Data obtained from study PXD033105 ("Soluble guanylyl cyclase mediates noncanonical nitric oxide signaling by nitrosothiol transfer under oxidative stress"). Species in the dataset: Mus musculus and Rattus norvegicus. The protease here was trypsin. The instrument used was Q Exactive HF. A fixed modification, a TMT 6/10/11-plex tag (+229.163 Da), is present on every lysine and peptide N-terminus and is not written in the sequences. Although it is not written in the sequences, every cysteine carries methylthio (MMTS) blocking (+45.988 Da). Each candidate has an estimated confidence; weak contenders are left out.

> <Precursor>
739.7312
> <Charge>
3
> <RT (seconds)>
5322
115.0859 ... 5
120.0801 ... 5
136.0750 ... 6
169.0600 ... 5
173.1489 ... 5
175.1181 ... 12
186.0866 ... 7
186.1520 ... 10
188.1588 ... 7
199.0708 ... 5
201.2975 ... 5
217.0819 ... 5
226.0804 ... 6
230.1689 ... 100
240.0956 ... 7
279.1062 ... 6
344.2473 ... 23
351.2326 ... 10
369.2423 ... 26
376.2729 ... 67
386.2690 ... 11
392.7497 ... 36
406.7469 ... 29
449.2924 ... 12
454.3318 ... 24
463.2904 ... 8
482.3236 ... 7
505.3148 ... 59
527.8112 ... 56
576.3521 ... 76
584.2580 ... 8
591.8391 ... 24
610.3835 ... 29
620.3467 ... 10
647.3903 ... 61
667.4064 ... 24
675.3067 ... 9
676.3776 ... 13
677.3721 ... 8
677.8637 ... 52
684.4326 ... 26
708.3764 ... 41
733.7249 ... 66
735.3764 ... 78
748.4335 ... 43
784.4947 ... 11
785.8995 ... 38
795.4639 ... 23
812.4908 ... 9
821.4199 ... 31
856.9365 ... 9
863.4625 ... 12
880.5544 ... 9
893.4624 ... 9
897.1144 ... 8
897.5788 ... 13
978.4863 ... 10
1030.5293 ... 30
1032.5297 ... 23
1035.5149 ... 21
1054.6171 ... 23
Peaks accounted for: 186.0866 (internal QG), 199.0708 (internal DT-H2O), 217.0819 (internal DT), 230.1689 (tag ion), 376.2729 (y(1)+), 386.2690 (b(1)+), 406.7469 (b(5)++), 463.2904 (b(6)++), 482.3236 (b(2)-NH3+), 505.3148 (y(2)+), 527.8112 (b(7)++), 576.3521 (y(3)+), 591.8391 (b(8)++), 610.3835 (b(3)-NH3+), 620.3467 (b(9)++), 647.3903 (y(4)+), 667.4064 (b(4)-NH3+), 677.8637 (b(10)++), 684.4326 (b(4)+), 733.7249 (precursor-H2O+++), 735.3764 (b(11)++), 748.4335 (y(5)+), 784.4947 (a(5)+), 785.8995 (b(12)++), 795.4639 (b(5)-NH3+), 812.4908 (b(5)+), 821.4199 (b(13)++), 856.9365 (b(14)++), 863.4625 (y(6)+), 978.4863 (y(7)+), 1035.5149 (y(8)+), 1054.6171 (b(7)+)
Likeliest peptide: RLQGQLEQGDDTAAEK
Conf.: high
Competing matches: none close
Modified residues: only the fixed ones
Intensity explained: 73%
Backbone bonds with an ion: 13 of 15
Stretches of unproven order: L2-G4